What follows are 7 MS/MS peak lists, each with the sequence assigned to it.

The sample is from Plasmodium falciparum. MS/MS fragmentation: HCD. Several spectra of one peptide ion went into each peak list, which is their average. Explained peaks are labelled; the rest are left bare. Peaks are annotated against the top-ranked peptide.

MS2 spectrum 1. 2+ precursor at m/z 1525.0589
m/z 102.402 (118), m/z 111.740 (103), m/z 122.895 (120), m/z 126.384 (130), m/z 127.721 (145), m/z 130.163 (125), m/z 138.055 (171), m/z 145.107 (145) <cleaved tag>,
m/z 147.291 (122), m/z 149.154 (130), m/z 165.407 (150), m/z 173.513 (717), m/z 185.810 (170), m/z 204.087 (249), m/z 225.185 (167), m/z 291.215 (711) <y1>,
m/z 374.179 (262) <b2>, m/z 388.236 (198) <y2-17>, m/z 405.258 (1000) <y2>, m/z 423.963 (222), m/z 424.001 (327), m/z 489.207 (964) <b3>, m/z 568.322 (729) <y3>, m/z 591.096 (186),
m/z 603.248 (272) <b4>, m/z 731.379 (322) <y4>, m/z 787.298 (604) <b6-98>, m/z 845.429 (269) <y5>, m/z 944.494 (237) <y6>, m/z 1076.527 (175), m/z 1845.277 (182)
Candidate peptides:
1. (itraq4)-NDDNS(ph)DDEDDDEEEDEVNYYNK(itraq4): 90%
Calculated monoisotopic mass: 3048.1033 Da

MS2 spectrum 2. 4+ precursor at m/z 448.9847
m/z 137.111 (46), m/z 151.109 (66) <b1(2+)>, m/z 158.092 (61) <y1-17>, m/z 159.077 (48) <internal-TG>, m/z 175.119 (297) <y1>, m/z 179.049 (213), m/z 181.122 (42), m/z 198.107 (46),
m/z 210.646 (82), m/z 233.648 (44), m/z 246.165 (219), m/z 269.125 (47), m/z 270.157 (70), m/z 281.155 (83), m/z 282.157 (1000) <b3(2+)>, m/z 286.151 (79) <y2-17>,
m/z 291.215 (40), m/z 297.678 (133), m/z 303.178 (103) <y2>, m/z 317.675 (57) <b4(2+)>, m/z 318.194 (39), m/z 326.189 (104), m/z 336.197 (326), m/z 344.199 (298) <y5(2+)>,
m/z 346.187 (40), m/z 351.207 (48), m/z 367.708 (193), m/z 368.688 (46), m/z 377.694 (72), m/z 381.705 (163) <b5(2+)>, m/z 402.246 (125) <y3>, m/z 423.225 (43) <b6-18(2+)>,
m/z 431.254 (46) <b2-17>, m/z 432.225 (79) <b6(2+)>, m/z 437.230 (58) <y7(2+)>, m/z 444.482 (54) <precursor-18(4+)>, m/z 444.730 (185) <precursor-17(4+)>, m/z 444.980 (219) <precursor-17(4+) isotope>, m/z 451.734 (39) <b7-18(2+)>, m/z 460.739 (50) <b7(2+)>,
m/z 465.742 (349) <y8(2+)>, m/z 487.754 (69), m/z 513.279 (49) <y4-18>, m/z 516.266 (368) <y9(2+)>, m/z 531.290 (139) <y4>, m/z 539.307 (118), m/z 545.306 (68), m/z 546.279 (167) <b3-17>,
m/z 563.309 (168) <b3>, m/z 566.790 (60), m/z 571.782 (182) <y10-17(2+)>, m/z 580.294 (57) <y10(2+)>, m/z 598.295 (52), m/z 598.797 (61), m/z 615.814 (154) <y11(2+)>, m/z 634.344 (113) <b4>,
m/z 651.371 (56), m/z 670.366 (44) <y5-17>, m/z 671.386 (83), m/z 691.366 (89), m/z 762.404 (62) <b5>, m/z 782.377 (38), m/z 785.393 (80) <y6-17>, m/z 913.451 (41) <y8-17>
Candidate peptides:
1. (itraq4)-RFDAQTGADREVQR: 99%
Calculated monoisotopic mass: 1791.9098 Da

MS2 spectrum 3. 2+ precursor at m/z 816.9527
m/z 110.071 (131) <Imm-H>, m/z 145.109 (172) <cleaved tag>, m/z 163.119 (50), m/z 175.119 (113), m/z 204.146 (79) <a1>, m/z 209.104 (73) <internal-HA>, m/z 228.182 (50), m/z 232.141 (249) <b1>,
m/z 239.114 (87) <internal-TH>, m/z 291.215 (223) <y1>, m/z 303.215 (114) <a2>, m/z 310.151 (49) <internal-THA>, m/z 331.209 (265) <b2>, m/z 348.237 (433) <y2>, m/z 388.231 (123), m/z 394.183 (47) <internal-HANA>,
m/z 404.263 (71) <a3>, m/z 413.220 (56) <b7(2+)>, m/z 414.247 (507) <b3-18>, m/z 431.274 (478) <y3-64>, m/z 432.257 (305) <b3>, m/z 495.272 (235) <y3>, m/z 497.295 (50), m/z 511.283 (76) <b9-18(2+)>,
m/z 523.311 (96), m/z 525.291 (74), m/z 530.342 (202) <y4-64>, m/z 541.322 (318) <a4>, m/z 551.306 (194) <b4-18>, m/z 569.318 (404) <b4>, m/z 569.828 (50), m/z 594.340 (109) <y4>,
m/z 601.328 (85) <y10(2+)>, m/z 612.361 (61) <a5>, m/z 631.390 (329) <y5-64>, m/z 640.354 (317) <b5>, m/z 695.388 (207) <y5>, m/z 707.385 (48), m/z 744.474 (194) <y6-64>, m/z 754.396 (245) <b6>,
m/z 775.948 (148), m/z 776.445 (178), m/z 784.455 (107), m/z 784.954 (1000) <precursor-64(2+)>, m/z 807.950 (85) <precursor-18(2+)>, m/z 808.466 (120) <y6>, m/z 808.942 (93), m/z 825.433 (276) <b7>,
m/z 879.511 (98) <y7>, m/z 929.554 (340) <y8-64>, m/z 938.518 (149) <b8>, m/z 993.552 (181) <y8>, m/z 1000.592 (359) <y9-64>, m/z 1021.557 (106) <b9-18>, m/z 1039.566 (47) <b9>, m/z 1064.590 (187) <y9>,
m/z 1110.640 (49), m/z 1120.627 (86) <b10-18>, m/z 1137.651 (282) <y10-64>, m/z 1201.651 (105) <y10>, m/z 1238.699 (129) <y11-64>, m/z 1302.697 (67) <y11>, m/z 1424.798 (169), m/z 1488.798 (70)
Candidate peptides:
1. (itraq4)-SVTHANALTVM(ox)GK(itraq4): 99%
Calculated monoisotopic mass: 1631.8909 Da

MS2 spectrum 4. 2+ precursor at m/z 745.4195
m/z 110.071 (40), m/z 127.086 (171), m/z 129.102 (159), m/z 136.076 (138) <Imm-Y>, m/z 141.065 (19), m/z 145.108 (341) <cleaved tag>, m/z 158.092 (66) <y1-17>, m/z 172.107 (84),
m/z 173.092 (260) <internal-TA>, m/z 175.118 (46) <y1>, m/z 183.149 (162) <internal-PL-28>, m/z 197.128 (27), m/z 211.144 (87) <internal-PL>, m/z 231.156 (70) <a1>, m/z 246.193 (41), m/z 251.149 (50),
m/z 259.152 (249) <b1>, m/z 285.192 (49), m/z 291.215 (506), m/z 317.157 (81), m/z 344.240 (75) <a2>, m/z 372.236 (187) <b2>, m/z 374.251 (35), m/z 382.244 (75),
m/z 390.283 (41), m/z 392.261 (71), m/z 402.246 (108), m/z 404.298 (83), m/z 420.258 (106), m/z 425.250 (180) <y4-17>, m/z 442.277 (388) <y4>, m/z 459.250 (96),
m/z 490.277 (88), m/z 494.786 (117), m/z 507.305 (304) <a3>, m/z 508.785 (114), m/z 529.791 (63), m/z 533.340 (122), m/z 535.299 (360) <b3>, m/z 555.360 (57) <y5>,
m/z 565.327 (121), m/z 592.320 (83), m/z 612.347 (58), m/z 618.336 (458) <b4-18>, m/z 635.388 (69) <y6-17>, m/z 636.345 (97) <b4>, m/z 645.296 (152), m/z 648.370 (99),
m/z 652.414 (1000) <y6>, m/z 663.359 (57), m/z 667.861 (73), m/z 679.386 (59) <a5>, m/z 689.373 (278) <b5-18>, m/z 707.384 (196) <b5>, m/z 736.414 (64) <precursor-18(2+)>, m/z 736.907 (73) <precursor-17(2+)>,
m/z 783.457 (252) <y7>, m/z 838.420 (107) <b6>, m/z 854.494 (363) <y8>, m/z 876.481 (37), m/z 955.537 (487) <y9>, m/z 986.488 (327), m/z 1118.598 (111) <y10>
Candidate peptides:
1. (itraq4)-NLYTAMPLPIGR: 99%
Calculated monoisotopic mass: 1488.8245 Da

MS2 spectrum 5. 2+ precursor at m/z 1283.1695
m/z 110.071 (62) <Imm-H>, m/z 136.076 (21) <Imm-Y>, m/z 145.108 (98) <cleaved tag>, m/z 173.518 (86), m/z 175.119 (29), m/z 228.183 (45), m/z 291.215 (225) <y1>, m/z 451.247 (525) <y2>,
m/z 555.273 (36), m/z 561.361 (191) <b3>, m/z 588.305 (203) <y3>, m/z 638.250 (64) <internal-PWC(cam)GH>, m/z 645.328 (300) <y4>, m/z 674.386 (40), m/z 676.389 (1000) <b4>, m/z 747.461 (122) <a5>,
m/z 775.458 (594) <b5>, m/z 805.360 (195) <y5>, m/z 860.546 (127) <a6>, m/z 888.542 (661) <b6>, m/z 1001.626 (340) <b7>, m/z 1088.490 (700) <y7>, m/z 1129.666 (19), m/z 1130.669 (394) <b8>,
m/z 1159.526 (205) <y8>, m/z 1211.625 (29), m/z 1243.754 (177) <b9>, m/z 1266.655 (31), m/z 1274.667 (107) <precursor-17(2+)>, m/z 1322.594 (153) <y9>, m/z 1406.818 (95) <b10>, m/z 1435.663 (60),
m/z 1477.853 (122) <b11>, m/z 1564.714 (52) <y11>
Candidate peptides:
1. (itraq4)-SGK(itraq4)DVLIEIYAPWC(cam)GHC(cam)K(itraq4): 99%
Calculated monoisotopic mass: 2564.3245 Da

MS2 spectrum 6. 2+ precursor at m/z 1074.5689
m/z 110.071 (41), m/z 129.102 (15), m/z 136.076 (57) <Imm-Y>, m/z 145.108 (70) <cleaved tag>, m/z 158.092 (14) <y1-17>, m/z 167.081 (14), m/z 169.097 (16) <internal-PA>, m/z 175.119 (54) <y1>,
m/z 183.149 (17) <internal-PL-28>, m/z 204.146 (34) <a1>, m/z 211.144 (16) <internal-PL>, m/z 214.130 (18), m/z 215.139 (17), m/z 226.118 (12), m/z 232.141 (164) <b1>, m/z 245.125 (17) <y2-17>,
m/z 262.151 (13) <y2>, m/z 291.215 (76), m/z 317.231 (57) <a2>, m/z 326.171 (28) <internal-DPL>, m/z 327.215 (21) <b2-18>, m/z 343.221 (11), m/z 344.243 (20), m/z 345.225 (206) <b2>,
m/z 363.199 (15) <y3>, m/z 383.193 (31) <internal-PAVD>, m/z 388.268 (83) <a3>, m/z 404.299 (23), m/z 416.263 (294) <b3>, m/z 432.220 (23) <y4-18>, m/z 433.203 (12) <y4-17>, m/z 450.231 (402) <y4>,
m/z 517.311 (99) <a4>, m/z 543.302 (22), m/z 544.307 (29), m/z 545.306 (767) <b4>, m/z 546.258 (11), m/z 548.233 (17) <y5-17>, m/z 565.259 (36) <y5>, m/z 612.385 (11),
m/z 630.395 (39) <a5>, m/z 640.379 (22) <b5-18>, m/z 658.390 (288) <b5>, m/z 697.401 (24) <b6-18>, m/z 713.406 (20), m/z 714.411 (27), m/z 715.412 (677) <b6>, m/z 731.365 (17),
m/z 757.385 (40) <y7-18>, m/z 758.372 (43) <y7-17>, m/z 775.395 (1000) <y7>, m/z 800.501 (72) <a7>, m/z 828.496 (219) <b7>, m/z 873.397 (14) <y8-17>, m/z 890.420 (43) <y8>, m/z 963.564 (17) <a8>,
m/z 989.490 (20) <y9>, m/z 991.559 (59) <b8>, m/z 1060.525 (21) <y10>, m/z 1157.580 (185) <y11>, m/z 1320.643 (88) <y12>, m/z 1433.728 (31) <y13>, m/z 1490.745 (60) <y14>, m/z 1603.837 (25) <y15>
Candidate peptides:
1. (itraq4)-SIAELGIYPAVDPLDSTSR: 99%
Calculated monoisotopic mass: 2147.1232 Da

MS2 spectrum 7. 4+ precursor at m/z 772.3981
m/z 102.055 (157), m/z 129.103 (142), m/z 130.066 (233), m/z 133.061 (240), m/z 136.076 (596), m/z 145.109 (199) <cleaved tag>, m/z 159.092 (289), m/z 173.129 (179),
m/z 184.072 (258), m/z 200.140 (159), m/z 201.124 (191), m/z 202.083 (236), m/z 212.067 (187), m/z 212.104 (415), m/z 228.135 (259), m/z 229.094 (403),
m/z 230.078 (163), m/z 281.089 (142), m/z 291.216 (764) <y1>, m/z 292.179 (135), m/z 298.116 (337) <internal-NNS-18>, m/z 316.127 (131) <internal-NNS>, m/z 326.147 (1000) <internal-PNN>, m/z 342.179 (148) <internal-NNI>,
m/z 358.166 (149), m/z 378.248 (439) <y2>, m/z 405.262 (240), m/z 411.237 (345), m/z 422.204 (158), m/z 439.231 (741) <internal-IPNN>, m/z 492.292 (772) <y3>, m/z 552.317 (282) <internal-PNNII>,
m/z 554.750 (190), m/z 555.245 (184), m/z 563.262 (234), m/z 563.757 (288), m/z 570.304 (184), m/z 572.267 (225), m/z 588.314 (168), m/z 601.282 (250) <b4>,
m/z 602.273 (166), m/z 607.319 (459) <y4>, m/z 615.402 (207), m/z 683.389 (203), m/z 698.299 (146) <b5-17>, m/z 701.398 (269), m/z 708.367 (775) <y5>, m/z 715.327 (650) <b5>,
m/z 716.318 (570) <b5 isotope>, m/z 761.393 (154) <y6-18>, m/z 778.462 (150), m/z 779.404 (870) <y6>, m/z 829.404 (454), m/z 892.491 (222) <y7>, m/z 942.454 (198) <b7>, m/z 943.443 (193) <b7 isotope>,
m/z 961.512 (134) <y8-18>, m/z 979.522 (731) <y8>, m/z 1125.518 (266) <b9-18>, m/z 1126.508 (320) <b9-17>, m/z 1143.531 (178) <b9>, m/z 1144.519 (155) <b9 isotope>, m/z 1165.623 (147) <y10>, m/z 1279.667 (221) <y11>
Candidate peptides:
1. (itraq4)-NNNNNINNSIPNNIINSVSIATDNSK(itraq4): 99%
Calculated monoisotopic mass: 3085.5632 Da